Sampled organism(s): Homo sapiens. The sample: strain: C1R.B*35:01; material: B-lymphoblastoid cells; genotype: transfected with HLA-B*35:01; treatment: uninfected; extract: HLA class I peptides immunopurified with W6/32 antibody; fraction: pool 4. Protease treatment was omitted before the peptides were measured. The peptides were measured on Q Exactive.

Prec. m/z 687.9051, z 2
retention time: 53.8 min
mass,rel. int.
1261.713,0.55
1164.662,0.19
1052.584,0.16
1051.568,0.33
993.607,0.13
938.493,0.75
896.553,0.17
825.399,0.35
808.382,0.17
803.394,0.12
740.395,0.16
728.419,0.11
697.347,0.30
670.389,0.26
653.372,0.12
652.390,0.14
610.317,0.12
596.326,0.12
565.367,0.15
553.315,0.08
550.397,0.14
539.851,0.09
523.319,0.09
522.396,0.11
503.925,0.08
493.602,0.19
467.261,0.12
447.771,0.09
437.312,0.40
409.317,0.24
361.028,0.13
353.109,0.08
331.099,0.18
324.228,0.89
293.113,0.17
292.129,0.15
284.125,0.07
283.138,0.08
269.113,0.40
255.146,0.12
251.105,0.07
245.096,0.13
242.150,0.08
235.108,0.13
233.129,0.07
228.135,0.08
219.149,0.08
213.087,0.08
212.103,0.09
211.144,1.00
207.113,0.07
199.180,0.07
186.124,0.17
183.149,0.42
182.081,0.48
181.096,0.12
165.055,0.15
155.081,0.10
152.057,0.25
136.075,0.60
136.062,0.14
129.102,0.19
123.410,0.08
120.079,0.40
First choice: IPLILQSKNVSY [99%]
Mass error: +2.8 ppm; Explained intensity: 55%; Cleavages seen: 9 of 11; Protein's organism: Homo sapiens; Measured neutral mass: 1373.796 Da
Ions assigned: 211.144 is b2 | 324.228 is b3 | 938.493 is y8 | 136.075 is Imm-Y | 1261.713 is y11 | 182.081 is y1 | 183.149 is a2 | 269.113 is y2 | 437.312 is b4 | 1051.568 is y9 | 697.347 is y6 | 409.317 is a4 | 1164.662 is y10 | 808.382 is y7-NH3 | 565.367 is PLILQ internal | 550.397 is b5 | 610.317 is y5 | 242.150 is LQ internal | 251.105 is y2-H2O